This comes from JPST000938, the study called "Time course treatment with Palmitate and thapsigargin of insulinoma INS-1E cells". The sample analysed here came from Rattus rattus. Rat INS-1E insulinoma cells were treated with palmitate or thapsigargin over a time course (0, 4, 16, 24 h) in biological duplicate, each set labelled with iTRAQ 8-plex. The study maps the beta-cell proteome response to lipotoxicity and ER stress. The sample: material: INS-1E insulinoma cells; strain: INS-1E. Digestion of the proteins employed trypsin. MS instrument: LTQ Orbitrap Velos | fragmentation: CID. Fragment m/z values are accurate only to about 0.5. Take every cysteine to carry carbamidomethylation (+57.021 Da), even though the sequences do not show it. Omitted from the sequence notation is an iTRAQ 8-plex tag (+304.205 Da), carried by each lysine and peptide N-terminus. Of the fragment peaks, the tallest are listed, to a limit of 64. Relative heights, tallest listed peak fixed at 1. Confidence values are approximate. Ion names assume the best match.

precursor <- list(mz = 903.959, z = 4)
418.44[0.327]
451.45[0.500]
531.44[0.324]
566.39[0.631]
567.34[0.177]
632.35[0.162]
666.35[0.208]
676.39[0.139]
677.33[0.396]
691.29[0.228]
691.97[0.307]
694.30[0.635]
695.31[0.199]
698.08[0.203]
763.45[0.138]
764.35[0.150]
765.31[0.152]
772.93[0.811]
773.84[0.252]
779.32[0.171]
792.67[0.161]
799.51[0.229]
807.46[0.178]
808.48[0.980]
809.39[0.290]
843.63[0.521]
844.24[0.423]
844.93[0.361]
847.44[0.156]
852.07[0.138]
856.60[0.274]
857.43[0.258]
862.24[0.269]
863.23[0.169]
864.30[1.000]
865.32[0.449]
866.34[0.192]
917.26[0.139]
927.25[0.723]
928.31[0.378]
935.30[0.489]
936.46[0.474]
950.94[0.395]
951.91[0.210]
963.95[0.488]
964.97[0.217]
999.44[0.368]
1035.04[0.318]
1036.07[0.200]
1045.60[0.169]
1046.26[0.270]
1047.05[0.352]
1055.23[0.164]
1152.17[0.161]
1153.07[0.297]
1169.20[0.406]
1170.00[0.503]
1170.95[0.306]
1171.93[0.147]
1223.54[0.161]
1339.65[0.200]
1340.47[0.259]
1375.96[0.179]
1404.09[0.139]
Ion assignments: y1+ at 451.45, y2+ at 566.39, y3+ at 694.30, y4+ at 807.46, y5+ at 864.30, y6+ at 935.30, y14++ at 963.95, y15++ at 999.44, y16++ at 1035.04, b1+ at 418.44, b2+ at 531.44, b3+ at 632.35, b4+ at 763.45, b14++ at 950.94, b20++ at 1339.65, b22++ at 1404.09, y3-H2O+ at 676.39, y5-NH3+ at 847.44, y2+ isotope at 567.34, y3+ isotope at 695.31, y5+ isotope at 865.32
Candidates:
* LLTMEM[Dioxidation]NPDYAAITQQM[Oxidation]LNFAGLQDK 0.50
* LLTM[Dioxidation]EMNPDYAAITQQM[Oxidation]LNFAGLQDK 0.35
The peaks do not settle the modification site.